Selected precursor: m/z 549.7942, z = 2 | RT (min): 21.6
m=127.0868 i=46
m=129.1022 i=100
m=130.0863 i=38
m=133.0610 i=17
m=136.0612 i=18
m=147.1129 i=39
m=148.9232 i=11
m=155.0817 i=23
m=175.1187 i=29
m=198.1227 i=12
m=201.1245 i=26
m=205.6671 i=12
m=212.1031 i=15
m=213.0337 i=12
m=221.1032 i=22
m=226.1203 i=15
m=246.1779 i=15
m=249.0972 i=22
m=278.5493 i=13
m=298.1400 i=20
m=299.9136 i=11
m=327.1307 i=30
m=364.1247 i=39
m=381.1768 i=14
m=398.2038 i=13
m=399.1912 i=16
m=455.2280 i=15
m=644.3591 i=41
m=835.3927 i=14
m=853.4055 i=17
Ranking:
- GPGDKPAETVK (99%)
Precursor error: +2.0 ppm; Intensity explained: 63%; Cleavages seen: 6 of 10; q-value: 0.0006; Stretches of unproven order: G1-P2, P6-T9
Peaks accounted for: 129.10 y1-H2O, 127.09 a2, 644.36 y6, 147.11 y1, 130.09 y1-NH3, 327.13 b4, 201.12 TV internal, 155.08 b2, 298.14 PAE internal, 853.41 b9, 455.23 b5, 212.10 b3, 246.18 y2, 835.39 b9-H2O, 398.20 PGDK internal

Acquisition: Sample conditions: material: conidial surface peptides (trypsin shaving); medium: potato dextrose agar. Enzyme: trypsin. The instrument in this experiment was Q Exactive HF.